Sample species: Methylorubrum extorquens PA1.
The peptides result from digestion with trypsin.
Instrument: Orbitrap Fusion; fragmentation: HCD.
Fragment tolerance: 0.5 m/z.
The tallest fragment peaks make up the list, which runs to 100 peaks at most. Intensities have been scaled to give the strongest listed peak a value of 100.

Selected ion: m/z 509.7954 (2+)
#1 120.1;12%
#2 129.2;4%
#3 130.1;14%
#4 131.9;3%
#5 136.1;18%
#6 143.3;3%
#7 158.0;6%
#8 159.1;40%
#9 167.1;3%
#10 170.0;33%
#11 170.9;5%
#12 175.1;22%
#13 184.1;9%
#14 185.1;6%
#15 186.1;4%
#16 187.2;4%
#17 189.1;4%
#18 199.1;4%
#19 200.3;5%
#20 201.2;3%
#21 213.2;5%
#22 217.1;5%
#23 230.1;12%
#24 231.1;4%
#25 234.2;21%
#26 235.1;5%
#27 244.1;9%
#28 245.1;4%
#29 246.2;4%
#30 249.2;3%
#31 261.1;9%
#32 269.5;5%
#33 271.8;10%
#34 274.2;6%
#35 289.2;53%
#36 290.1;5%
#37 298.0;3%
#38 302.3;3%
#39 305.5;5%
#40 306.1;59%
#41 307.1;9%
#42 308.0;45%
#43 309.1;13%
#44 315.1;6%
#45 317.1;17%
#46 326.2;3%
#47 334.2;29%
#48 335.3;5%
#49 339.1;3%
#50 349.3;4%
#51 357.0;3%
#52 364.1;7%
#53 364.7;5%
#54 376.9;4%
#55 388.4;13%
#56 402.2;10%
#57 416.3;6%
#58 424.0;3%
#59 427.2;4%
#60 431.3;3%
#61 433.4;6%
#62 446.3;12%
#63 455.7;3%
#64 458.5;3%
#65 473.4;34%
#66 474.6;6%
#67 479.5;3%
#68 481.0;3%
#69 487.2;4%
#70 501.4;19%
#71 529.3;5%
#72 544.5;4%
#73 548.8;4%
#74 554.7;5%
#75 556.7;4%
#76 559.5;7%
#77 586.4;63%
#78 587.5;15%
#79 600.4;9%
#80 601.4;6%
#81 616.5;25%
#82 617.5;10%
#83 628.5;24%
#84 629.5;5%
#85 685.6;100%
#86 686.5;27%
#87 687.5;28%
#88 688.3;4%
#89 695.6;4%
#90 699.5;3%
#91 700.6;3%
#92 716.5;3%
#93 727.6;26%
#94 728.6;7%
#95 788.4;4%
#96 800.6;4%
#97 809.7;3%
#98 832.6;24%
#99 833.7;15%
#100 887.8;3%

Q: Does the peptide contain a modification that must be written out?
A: No modifications to list.

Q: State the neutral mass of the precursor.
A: The m/z less the proton mass (1.00728), all multiplied by 2, is 1017.576 Da.

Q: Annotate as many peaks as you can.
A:
  120.1 immonium F
  175.1 y1
  274.2 y2
  306.1 a2
  334.2 b2
  402.2 y3
  433.4 b3
  473.4 y4
  586.4 y5
  587.5 y5 13C
  685.6 y6
  686.5 y6 13C
  832.6 y7
  833.7 y7 13C

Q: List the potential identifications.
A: WFVLAQVR 0.99

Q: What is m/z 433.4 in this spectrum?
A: Assignment for m/z 433.4: b3, i.e. the first 3 residues (WFV), charge 1+.

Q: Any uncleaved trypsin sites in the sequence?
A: Count: 0.

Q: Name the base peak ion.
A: m/z 685.6 = y6; the last 6 residues (VLAQVR), charge 1+.

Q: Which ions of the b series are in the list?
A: b2 and b3.